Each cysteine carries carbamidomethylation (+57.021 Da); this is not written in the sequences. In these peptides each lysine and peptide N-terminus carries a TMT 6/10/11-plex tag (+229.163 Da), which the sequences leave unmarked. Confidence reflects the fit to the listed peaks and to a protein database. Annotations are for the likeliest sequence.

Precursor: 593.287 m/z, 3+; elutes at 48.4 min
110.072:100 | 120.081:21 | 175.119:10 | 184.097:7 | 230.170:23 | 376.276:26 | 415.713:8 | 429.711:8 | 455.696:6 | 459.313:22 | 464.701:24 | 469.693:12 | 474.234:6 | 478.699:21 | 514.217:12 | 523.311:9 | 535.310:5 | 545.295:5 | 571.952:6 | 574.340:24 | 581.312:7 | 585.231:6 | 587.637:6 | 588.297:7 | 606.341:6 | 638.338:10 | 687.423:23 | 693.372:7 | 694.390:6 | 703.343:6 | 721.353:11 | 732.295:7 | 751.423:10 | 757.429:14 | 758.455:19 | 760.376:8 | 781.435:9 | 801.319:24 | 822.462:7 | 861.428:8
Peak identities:
| m/z | ion |
|---|---|
| 376.28 | y1 |
| 523.31 | y2 |
| 638.34 | y3 |
| 751.42 | y4 |
| 822.46 | y5 |
| 585.23 | b3 |
| 732.30 | b4 |
| 478.70 | b6^2 |
| 514.22 | b7^2 |
| 459.31 | y2-64 |
| 574.34 | y3-64 |
| 687.42 | y4-64 |
| 721.35 | b5-98 |
| 801.32 | b5-18 |
| 429.71 | b6-98^2 |
| 469.69 | b6-18^2 |
| 571.95 | parent-64^3 |
| 110.07 | imm. H |
| 120.08 | imm. F |
| 230.17 | cleaved tag |
Proposed peptide: S(+79.97)GMFSHALDM(+15.99)K
Estimated confidence: 0.98
Mods: phosphorylation on S1 and oxidation on M10; Formula: C68[13C]8H123N16[15N]2O24PS2; Cleavages seen: 7 of 10; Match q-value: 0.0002; Source protein: Acetyl-coenzyme A transporter 1 (Slc33a1, Q99J27); Taxon: Mus musculus; Neutral mass: 1776.839 Da; Order not fixed by the main ion series: S1-M3, S5-H6

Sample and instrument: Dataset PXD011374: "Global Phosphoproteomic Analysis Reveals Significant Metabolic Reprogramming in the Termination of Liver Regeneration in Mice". Organism: Mus musculus. The sample: material: liver; extract: phosphopeptides (IMAC enrichment). The proteins had been digested by trypsin. The peptide ions were fragmented by HCD; the mass spectrometer was Q Exactive Plus.